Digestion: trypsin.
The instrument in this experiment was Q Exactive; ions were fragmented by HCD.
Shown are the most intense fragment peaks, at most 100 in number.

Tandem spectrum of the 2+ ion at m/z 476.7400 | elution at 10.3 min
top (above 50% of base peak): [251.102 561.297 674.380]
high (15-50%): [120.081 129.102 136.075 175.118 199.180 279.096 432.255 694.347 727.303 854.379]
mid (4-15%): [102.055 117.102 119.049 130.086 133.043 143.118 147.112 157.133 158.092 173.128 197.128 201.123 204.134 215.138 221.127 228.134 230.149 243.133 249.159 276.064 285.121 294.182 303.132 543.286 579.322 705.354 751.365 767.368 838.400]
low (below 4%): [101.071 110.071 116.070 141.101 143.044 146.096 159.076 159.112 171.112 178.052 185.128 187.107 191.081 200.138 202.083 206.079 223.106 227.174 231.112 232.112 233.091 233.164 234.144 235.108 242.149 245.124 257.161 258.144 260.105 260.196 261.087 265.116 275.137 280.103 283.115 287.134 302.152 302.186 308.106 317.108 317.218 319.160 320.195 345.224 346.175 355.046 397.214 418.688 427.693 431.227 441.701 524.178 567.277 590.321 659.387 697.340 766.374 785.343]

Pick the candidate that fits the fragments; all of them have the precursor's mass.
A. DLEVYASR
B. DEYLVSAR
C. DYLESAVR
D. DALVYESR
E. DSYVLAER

(C)
Tally of matched b and y ions: 1 for A, 2 for B, 6 for C, 1 for D and 2 for E.

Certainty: 99%
Identified fragments:
| m/z | ion |
|---|---|
| 175.118 | y1 |
| 345.224 | y3 |
| 432.255 | y4 |
| 561.297 | y5 |
| 674.380 | y6 |
| 279.096 | b2 |
| 158.092 | y1-17 |
| 257.161 | y2-17 |
| 543.286 | y5-18 |
| 261.087 | b2-18 |
| 251.102 | a2 |
| 143.118 | int. AV-28 |
| 159.076 | int. SA |
| 171.112 | int. AV |
| 215.138 | int. LE-28 |
| 243.133 | int. LE |
| 258.144 | int. SAV |
| 102.055 | imm E |
| 136.075 | imm Y |